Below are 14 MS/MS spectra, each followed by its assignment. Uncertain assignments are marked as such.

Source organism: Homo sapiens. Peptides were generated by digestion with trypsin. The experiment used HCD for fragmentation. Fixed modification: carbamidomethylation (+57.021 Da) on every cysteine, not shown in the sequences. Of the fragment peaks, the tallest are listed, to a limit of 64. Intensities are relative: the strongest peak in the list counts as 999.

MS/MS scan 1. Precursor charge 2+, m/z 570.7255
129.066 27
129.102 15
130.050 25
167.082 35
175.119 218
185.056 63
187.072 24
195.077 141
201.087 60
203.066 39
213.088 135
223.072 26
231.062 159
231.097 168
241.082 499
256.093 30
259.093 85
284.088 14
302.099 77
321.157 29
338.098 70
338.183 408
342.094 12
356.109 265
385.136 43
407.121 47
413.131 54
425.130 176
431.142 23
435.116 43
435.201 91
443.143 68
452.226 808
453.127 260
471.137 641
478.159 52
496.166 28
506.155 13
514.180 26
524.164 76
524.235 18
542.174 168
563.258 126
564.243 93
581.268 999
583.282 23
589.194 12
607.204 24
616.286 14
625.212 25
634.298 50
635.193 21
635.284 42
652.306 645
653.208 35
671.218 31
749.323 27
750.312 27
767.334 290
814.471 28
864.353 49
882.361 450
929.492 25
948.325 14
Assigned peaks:
175.12 y1 +R
338.18 y2 +Y
452.23 y3 +N
581.27 y4 +E
652.31 y5 +A
767.33 y6 +D
882.36 y7 +D
259.09 b2 +EE
321.16 y2-NH3
435.20 y3-NH3
563.26 y4-H2O
564.24 y4-NH3
634.30 y5-H2O
635.28 y5-NH3
749.32 y6-H2O
750.31 y6-NH3
864.35 y7-H2O
241.08 b2-H2O
356.11 b3-H2O
471.14 b4-H2O
542.17 b5-H2O
671.22 b6-H2O
948.33 b8-H2O
231.10 a2
187.07 int DA
201.09 int AE
203.07 int DD-CO
231.06 int DD
302.10 int DDA
431.14 int EDDA
Interpretation: EEDDAENYR
Confidence: 99%

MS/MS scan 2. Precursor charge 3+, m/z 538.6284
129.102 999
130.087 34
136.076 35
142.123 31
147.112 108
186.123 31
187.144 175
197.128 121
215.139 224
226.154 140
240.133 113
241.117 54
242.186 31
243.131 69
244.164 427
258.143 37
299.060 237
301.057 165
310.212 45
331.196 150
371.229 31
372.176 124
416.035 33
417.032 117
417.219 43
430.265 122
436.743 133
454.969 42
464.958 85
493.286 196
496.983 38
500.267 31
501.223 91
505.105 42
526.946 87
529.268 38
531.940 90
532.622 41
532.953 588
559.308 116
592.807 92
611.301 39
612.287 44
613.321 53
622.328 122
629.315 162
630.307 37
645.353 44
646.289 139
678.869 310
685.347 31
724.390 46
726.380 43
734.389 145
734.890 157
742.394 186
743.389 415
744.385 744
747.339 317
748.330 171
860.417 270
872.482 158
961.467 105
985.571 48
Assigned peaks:
147.11 y1 +K
244.16 y2 +P
331.20 y3 +S
430.27 y4 +V
559.31 y5 +E
744.39 y7 +GQ
872.48 y8 +K
436.74 y8²⁺
985.57 y9 +L
493.29 y9²⁺
622.33 y11²⁺ +EE
678.87 y12²⁺ +I
743.39 y13²⁺ +Q(deam)
258.14 b2 +KQ(deam)
371.23 b3 +I
500.27 b4 +E
629.32 b5 +E
742.39 b6 +L
592.81 b10²⁺
734.39 b13²⁺ +VSP
129.10 y1-H2O
130.09 y1-NH3
226.15 y2-H2O
726.38 y7-H2O
613.32 y11-H2O²⁺
240.13 b2-H2O
241.12 b2-NH3
611.30 b5-H2O
612.29 b5-NH3
724.39 b6-H2O
532.62 parent-H2O³⁺
532.95 parent-NH3³⁺
186.12 int KG
215.14 int Q(deam)I-CO
242.19 int LK
243.13 int Q(deam)I
372.18 int Q(deam)IE
734.89 b13²⁺ M+1
Interpretation: KQ(deam)IEELKGQEVSPK
Confidence: 99%

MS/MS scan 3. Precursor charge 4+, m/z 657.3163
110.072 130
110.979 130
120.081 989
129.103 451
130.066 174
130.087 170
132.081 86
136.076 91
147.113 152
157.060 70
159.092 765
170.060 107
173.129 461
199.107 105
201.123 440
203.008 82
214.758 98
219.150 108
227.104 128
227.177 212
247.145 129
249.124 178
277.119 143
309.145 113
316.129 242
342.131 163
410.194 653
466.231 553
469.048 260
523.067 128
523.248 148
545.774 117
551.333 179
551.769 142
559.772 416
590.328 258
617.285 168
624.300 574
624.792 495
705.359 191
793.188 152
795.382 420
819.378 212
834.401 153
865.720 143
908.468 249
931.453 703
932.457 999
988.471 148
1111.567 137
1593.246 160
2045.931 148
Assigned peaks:
147.11 y1 +K
590.33 y4 +WKE
705.36 y5 +D
834.40 y6 +E
931.45 y7 +P
466.23 y7²⁺
523.25 y8²⁺ +N
819.38 b7
410.19 b7²⁺
932.46 b8 +L
559.77 b9²⁺ +W
624.30 b10²⁺ +E
129.10 y1-H2O
130.09 y1-NH3
130.07 y2-NH3²⁺
199.11 int PE-CO
219.15 int VF-CO
227.10 int PE
247.15 int VF
316.13 int WE
342.13 int PED
110.07 Imm-H
120.08 Imm-F
159.09 Imm-W
Interpretation: TTHLHNDLWEVFSNPEDWKEK isolated at M+1
Confidence: 90%

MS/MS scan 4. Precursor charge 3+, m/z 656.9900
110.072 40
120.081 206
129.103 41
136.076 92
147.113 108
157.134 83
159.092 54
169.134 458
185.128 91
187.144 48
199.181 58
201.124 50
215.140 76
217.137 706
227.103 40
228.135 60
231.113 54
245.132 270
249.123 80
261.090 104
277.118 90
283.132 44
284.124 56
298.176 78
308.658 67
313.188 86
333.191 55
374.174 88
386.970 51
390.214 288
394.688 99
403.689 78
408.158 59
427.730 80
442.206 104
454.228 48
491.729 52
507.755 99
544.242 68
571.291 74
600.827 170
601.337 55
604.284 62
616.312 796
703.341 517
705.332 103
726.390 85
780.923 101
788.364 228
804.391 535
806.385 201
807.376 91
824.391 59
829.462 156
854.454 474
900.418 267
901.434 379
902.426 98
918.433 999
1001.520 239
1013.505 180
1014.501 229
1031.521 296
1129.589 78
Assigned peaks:
147.11 y1 +K
333.19 y2 +W
390.21 y3 +G
616.31 y5 +PE
308.66 y5²⁺
703.34 y6 +S
804.39 y7 +T
918.43 y8 +N
1031.52 y9 +L
245.13 b2 +IM
374.17 b3 +E
824.39 b7
129.10 y1-H2O
900.42 y8-H2O
1013.51 y9-H2O
1014.50 y9-NH3
507.76 y9-NH3²⁺
604.28 b5-H2O
705.33 b6-H2O
806.39 b7-H2O
217.14 a2
187.14 int TL-CO
215.14 int TL
227.10 int PE
228.14 int LN
231.11 int FT-H2O
249.12 int FT
261.09 int ME
277.12 int EF
284.12 int PEG
408.16 int MEF
120.08 Imm-F
159.09 Imm-W
Interpretation: IMEFTTTLLNTSPEGWK isolated at M+1
Confidence: 90%

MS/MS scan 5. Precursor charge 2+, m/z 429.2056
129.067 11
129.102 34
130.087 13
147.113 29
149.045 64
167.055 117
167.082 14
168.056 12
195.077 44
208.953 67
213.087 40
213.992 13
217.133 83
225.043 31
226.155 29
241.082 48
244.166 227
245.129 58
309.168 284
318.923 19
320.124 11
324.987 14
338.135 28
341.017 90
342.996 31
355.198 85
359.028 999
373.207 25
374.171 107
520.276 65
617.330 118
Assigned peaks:
147.11 y1 +K
244.17 y2 +P
373.21 y3 +E
520.28 y4 +F
617.33 y5 +P
309.17 y5²⁺
241.08 b2 +(pyro)-QE
338.14 b3 +P
129.10 y1-H2O
130.09 y1-NH3
226.16 y2-H2O
355.20 y3-H2O
320.12 b3-H2O
213.09 a2
374.17 int EPF
Interpretation: (pyro)-QEPFEPK
Confidence: 99%

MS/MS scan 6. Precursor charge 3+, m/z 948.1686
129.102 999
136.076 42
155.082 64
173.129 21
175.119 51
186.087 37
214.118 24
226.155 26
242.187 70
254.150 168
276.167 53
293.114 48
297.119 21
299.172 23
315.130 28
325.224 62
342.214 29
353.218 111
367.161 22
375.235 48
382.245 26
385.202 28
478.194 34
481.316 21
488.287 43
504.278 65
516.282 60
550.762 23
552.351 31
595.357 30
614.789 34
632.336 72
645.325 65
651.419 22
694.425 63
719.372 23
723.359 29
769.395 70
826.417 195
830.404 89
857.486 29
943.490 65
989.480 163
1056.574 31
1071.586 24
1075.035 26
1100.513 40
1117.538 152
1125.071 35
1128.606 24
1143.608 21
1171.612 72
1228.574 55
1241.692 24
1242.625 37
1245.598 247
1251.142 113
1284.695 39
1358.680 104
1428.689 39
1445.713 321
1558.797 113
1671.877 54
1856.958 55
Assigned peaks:
175.12 y1 +R
276.17 y2 +T
375.24 y3 +V
504.28 y4 +E
632.34 y5 +Q
769.40 y6 +H
385.20 y6²⁺
826.42 y7 +G
989.48 y8 +Y
1117.54 y9 +Q
1245.60 y10 +Q
1358.68 y11 +I
1445.71 y12 +S
723.36 y12²⁺
1558.80 y13 +I
1671.88 y14 +L
1856.96 y16 +GQ
1075.04 y18²⁺ +YE
1251.14 y22²⁺
214.12 b2 +(carb)-GL
342.21 b3 +K
595.36 b6 +PGV
694.43 b7 +V
857.49 b8 +Y
1171.61 b11 +EGQ
1284.70 b12 +L
1100.51 y9-NH3
550.76 y9-NH3²⁺
1228.57 y10-NH3
614.79 y10-NH3²⁺
1428.69 y12-NH3
1242.63 y22-NH3²⁺
155.08 int PG
186.09 int GQ
226.16 int KP
242.19 int LK
254.15 int PGV
293.11 int YE
297.12 int EGQ-H2O
299.17 int GQL
315.13 int EGQ
353.22 int PGVV
382.25 int KPGV
478.19 int YEGQ
516.28 int PGVVY
645.33 int PGVVYE
136.08 Imm-Y
Interpretation: (carb)-GLKPGVVYEGQLISIQQYGHQEVTR
Confidence: 99%

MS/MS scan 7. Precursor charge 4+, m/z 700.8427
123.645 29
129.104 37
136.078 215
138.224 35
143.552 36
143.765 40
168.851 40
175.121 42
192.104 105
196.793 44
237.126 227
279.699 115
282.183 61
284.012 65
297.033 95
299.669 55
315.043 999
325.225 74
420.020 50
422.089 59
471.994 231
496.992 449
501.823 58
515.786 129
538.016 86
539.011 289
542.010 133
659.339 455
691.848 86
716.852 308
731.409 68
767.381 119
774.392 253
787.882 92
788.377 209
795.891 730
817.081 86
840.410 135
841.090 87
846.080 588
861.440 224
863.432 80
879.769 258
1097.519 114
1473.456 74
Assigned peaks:
175.12 y1 +R
279.70 y4²⁺ +VRK
515.79 y8²⁺
659.34 y11²⁺ +SAE
716.85 y12²⁺ +D
767.38 y13²⁺ +T
795.89 y14²⁺ +G
817.08 y21³⁺
846.08 y22³⁺ +S
879.77 y23³⁺ +T
1097.52 b9
237.13 a2
136.08 Imm-Y
Interpretation: YTSEMRSELLGTDSAEPEMDVRKR
Confidence: 90%

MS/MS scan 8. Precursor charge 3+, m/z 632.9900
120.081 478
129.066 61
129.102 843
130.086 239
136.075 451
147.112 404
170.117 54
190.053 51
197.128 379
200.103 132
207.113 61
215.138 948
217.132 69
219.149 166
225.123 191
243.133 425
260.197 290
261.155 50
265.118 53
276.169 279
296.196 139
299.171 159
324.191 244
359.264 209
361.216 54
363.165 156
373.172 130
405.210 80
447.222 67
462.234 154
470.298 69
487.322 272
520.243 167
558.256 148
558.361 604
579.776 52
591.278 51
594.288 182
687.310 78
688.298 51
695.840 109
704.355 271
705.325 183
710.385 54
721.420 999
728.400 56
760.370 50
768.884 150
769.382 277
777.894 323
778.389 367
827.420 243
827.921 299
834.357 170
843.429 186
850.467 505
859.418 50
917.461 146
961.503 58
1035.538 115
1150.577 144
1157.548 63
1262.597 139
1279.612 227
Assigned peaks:
147.11 y1 +K
260.20 y2 +I
359.26 y3 +V
487.32 y4 +Q
558.36 y5 +A
721.42 y6 +Y
361.22 y6²⁺
850.47 y7 +E
1035.54 y9 +GQ
1150.58 y10 +D
1279.61 y11 +E
704.36 y12²⁺ +K
777.89 y13²⁺ +F
827.42 y14²⁺ +V
243.13 b2 +EL
705.33 b12²⁺
129.10 y1-H2O
130.09 y1-NH3
470.30 y4-NH3
961.50 y8-NH3
1262.60 y11-NH3
695.84 y12-NH3²⁺
768.88 y13-H2O²⁺
769.38 y13-NH3²⁺
225.12 b2-H2O
324.19 b3-H2O
728.40 b6-H2O
843.43 b7-H2O
1157.55 b10-H2O
579.78 b10-NH3²⁺
215.14 a2
200.10 int AQ
276.17 int FK
299.17 int AQV
363.17 int YAQ
373.17 int KED
405.21 int FKE
462.23 int YAQV
120.08 Imm-F
136.08 Imm-Y
778.39 y13²⁺ M+1
827.92 y14²⁺ M+1
Interpretation: ELVFKEDGQEYAQVIK isolated at M+1
Confidence: 90%

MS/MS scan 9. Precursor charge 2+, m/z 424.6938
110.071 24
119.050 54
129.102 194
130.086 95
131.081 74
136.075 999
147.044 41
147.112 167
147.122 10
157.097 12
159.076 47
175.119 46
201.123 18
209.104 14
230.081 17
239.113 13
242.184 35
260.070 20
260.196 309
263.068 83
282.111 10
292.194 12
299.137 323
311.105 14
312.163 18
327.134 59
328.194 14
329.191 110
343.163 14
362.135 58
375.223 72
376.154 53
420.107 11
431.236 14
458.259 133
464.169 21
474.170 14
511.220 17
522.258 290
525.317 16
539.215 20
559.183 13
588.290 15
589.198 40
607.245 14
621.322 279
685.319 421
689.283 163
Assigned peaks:
147.11 y1 +K
260.20 y2 +L
375.22 y3 +D
522.26 y4 +M(ox)
685.32 y5 +Y
343.16 y5²⁺
327.13 b2 +YY
474.17 b3 +M(ox)
589.20 b4 +D
129.10 y1-H2O
130.09 y1-NH3
242.18 y2-H2O
458.26 y4-CH4SO
621.32 y5-CH4SO
299.14 a2
263.07 int M(ox)D
311.11 int YM(ox)
376.15 int M(ox)DL
539.22 int YM(ox)DL
136.08 Imm-Y
Interpretation: YYM(ox)DLK
Confidence: 99%

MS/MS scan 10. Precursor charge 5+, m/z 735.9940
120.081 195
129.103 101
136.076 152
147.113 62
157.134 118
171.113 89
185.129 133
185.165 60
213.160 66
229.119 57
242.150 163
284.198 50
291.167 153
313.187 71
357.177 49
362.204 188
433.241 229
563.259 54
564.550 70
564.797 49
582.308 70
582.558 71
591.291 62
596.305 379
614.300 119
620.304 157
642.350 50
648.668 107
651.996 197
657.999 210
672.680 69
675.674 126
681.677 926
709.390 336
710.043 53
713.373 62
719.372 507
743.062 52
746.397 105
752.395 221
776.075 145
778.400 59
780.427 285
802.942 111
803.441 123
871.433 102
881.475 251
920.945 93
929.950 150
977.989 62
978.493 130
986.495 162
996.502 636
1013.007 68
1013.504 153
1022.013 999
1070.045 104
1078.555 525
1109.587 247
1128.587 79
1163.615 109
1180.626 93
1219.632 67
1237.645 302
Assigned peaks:
147.11 y1 +K
291.17 y3 +GS
362.20 y4 +A
433.24 y5 +A
596.31 y6 +Y
709.39 y7 +L
780.43 y8 +A
881.48 y9 +T
996.50 y10 +D
1109.59 y11 +L
1180.63 y12 +A
1237.65 y13 +G
563.26 b4
778.40 b13²⁺
591.29 b15³⁺ +TD
929.95 b16²⁺ +S
620.30 b16³⁺
986.50 b17²⁺ +L
658.00 b17³⁺
1022.01 b18²⁺ +A
681.68 b18³⁺
1078.56 b19²⁺ +L
719.37 b19³⁺
752.40 b20³⁺ +V
1163.62 b21²⁺ +A
776.08 b21³⁺
129.10 y1-H2O
978.49 y10-H2O
582.31 y12-NH3²⁺
1219.63 y13-H2O
920.95 b16-H2O²⁺
977.99 b17-NH3²⁺
1013.01 b18-H2O²⁺
1013.50 b18-NH3²⁺
1070.05 b19-NH3²⁺
157.13 int LA-CO
171.11 int VA
185.13 int LA
185.17 int LV-CO
213.16 int LV
229.12 int LD
242.15 int ALG
284.20 int ALV
313.19 int ALGA
357.18 int GALD
136.08 Imm-Y
Interpretation: QYRN(deam)GESVKLHLETDSLALVALGALDTALYAAGSK
Confidence: 90%
Also possible: Q(deam)YRNGESVKLHLETDSLALVALGALDTALYAAGSK [5%]
These differ only in where the modification sits.

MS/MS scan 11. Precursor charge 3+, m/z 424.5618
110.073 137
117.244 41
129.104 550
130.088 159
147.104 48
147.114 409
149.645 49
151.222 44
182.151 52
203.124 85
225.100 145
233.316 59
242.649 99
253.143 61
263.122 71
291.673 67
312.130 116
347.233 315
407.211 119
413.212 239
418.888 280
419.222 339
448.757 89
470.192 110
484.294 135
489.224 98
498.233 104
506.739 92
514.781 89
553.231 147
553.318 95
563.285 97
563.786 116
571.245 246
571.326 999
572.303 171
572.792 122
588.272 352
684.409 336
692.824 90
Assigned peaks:
147.11 y1 +K
347.23 y3 +SL
484.29 y4 +H
242.65 y4²⁺
571.33 y5 +S
684.41 y6 +L
514.78 y9²⁺ +N(deam)QT
588.27 b5
506.74 b9²⁺
563.29 b10²⁺ +L
129.10 y1-H2O
130.09 y1-NH3
553.32 y5-H2O
448.76 y8-NH3²⁺
563.79 y10-NH3²⁺
470.19 b4-NH3
571.25 b5-NH3
498.23 b9-NH3²⁺
418.89 parent-NH3³⁺
225.10 int SH
110.07 Imm-H
419.22 parent-NH3³⁺ M+1
Interpretation: KDN(deam)QTLSHSLK
Confidence: 75%
Also possible: KDNQ(deam)TLSHSLK [25%]
These differ only in where the modification sits.

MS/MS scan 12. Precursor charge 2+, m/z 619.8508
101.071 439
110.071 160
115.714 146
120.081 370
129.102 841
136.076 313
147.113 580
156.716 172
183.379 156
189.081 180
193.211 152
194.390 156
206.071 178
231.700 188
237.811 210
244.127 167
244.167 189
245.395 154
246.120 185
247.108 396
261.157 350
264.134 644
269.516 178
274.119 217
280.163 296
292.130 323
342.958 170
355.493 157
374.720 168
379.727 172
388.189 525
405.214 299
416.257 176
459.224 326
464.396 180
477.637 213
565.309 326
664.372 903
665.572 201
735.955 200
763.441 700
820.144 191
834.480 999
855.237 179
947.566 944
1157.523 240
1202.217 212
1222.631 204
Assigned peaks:
147.11 y1 +K
565.31 y4 +FRD
664.37 y5 +V
763.44 y6 +V
834.48 y7 +A
947.57 y8 +L
292.13 b2 +QY
405.21 b3 +L
129.10 y1-H2O
244.13 y2-H2O
274.12 b2-H2O
388.19 b3-NH3
459.22 b4-NH3
101.07 a1
264.13 a2
120.08 Imm-F
136.08 Imm-Y
Interpretation: QYLAVVFRDK
Confidence: 99%

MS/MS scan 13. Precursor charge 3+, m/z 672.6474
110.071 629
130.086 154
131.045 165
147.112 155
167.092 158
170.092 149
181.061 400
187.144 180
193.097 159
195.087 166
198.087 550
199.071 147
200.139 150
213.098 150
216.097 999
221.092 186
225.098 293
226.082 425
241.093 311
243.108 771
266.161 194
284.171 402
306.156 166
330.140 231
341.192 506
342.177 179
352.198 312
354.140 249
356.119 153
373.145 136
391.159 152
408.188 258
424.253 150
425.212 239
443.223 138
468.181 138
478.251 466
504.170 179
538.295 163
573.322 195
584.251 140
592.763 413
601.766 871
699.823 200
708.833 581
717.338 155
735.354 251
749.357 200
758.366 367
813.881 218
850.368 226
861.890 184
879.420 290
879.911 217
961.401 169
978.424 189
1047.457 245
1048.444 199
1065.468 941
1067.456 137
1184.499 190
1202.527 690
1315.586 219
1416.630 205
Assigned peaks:
147.11 y1 +K
284.17 y2 +H
341.19 y3 +G
478.25 y4 +H
735.35 y6 +QE
1065.47 y9 +SQD
1202.53 y10 +H
601.77 y10²⁺
708.83 y12²⁺ +TI
758.37 y13²⁺ +V
879.42 y15²⁺ +NQ
131.05 b1 +(carb)-S
373.15 b3 +QN
130.09 y1-NH3
266.16 y2-H2O
717.34 y6-H2O
1047.46 y9-H2O
1048.44 y9-NH3
592.76 y10-H2O²⁺
699.82 y12-H2O²⁺
749.36 y13-H2O²⁺
813.88 y14-NH3²⁺
241.09 b2-H2O
356.12 b3-NH3
167.09 int HG-CO
195.09 int HG
198.09 int SQ-H2O
216.10 int SQ
225.10 int HS
243.11 int QN
342.18 int NQV
352.20 int TIH
443.22 int NQVT
468.18 int HSQD
110.07 Imm-H
Interpretation: (carb)-SQNQVTIHSQDQEHGHK
Confidence: 99%

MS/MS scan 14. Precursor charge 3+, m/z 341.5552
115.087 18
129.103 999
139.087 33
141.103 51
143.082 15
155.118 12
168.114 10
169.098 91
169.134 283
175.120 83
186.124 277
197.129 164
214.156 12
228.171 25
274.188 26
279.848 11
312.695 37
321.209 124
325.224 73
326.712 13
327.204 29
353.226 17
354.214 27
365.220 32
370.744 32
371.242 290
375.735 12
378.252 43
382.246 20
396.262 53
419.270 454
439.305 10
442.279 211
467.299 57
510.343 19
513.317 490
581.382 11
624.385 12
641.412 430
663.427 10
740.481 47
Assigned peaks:
175.12 y1 +R
274.19 y2 +V
371.24 y3 +P
442.28 y4 +A
513.32 y5 +A
641.41 y6 +K
321.21 y6²⁺
740.48 y7 +V
370.74 y7²⁺
419.27 y8²⁺ +P
279.85 y8³⁺
186.12 b2 +GK
382.25 b4 +PV
510.34 b5 +K
581.38 b6 +A
326.71 b7²⁺ +A
354.21 y3-NH3
624.39 y6-NH3
312.70 y6-NH3²⁺
168.11 b2-H2O
169.10 b2-NH3
365.22 b4-NH3
115.09 int AA-CO
143.08 int AA
169.13 int PV-CO
197.13 int PV
228.17 int VK
325.22 int KPV
396.26 int PVKA
467.30 int PVKAA
Interpretation: GKPVKAAPVR
Confidence: 99%